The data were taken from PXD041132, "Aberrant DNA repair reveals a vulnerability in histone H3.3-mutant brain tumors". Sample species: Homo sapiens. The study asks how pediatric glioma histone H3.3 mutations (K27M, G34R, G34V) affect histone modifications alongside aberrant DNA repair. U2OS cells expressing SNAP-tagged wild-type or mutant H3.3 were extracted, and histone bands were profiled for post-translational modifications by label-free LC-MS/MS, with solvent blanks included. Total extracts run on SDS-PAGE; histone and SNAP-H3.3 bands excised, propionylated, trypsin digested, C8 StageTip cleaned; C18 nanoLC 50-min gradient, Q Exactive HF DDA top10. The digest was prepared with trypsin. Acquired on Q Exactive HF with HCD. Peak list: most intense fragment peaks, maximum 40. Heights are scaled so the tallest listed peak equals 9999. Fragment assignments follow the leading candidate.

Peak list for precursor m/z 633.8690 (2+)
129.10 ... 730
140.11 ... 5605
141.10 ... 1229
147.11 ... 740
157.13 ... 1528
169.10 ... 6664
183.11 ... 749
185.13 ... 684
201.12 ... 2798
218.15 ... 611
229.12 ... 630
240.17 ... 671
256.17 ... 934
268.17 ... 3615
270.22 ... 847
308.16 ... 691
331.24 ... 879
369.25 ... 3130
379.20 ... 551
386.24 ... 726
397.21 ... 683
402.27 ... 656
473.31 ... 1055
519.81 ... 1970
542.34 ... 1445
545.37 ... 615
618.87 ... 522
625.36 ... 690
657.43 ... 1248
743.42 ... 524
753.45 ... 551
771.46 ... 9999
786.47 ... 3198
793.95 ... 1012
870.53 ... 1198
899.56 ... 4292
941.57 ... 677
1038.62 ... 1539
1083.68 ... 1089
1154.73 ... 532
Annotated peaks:
y1-H2O: 129.10
y1: 147.11
a2: 201.12
b2: 229.12
VPA internal: 268.17
b3-H2O: 308.16
y2: 331.24
b4-H2O: 379.20
y6^2: 386.24
b4: 397.21
y9^2: 519.81
y4: 545.37
precursor-NH3^2: 625.36
y6-H2O: 753.45
y6: 771.46
y7: 870.53
y8: 941.57
y9: 1038.62
Candidate peptides: {"EVPAVPETLK(prop)K": "probable, 90%"}
Mass error: +0.3 ppm
Bonds covered: 7 of 10
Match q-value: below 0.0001
Organism: Homo sapiens
Observed mass: 1265.723 Da
Stretches of unproven order: E1-V2, P6-E7, T8-L9